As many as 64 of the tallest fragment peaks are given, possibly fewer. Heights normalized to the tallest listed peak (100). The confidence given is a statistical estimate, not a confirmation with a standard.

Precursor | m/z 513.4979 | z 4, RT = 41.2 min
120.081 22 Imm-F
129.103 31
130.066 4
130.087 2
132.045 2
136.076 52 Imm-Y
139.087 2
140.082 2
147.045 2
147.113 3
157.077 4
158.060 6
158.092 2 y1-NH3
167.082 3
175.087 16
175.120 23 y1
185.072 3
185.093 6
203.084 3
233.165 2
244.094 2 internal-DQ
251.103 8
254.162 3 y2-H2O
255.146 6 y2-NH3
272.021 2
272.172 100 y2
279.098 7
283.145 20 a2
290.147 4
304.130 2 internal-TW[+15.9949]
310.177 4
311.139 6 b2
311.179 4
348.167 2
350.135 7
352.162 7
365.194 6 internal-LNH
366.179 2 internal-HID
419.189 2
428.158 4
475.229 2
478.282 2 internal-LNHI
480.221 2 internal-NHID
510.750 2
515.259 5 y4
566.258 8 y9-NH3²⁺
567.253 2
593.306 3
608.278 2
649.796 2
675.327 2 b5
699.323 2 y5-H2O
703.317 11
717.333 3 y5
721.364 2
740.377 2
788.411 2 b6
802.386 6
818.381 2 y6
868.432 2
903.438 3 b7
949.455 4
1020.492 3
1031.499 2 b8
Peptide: YFLNHIDQTTTW[+15.9949]QDPR
Confidence in the match: very likely
PTMs: oxidation on W12 | Chemical formula: C92H131N25O29 | Monoisotopic mass: 2049.9545 Da | Bonds covered: 10 of 15 | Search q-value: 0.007 | Protein match: Transcriptional coactivator YAP1 (YAP1, P46937) | Protein's organism: Homo sapiens | Precursor neutral mass: 2049.962 Da

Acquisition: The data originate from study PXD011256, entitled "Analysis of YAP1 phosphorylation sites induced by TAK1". Sample organism: Homo sapiens. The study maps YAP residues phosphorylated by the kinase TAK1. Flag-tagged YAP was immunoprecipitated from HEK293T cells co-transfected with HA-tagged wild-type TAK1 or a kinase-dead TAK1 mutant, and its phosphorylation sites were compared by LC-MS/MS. Sample conditions: strain: HEK293T; material: cells; genotype: Flag-YAP with HA-TAK1 kinase-dead overexpression; extract: anti-Flag immunoprecipitate (YAP). Enzymatic digestion was performed using trypsin. Measured on LTQ Orbitrap Elite (HCD).